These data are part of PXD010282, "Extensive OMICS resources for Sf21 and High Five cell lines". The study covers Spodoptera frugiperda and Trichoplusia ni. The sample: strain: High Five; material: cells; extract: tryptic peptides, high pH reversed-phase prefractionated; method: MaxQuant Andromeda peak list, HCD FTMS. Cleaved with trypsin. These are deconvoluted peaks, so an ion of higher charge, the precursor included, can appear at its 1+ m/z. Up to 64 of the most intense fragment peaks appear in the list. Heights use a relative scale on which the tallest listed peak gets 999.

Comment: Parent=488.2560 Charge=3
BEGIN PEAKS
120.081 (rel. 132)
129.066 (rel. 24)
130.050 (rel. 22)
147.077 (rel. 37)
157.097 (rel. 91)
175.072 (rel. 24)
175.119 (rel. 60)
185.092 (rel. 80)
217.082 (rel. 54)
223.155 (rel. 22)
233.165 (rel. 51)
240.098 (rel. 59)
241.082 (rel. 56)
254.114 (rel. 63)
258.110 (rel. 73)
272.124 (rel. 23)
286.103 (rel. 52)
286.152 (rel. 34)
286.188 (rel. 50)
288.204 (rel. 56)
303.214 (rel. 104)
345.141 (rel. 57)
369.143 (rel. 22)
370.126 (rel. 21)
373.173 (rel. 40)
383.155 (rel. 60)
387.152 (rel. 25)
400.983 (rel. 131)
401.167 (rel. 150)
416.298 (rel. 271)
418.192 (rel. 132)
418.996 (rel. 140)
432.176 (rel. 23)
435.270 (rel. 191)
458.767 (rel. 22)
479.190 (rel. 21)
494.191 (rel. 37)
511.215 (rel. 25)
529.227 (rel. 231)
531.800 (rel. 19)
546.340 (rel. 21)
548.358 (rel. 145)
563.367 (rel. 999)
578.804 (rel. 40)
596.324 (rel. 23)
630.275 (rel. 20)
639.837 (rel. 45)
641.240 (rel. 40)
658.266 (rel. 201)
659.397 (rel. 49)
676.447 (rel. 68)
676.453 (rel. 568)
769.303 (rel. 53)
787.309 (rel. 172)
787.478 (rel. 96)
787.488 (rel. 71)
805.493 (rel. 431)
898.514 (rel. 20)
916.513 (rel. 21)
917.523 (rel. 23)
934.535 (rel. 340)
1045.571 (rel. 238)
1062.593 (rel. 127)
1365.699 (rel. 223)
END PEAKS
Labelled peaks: y2 +RK 303.214; y3 +I 416.298; y4 +F 563.367; y5 +L 676.453; y6 +E 805.493; y7 +E 934.535; y8 +Q 1062.593; y8++ 531.800; y9++ +E 596.324; y10++ +S 639.837; y11 +S 1365.699; b2 +PS 185.092; b3 +S 272.124; b4 +E 401.167; b5 +Q 529.227; b6 +E 658.266; b7 +E 787.309; y2-NH3 286.188; y4-NH3 546.340; y6-H2O 787.478; y7-H2O++ 458.767; y8-NH3 1045.571; b3-H2O 254.114; b4-H2O 383.155; b5-H2O 511.215; b6-NH3 641.240; b7-H2O 769.303; a2 157.097; a4 373.173; a6 630.275; int(SS-CO) 147.077; int(SS) 175.072; int(SE) 217.082; int(EQ-H2O) 240.098; int(EQ) 258.110; int(SEQ) 345.141; int(EQE-H2O) 369.143; int(EQE) 387.152; int(SSEQ) 432.176; immonium F 120.081
Top hit: PSSEQEELFIRK
Assignment confidence: very strong, 99%
Modifications: none; Monoisotopic mass: 1461.7464 Da; Mass error: -0.1 ppm; Termini: one end was not made by the enzyme; Residues the ladder does not order: R11-K12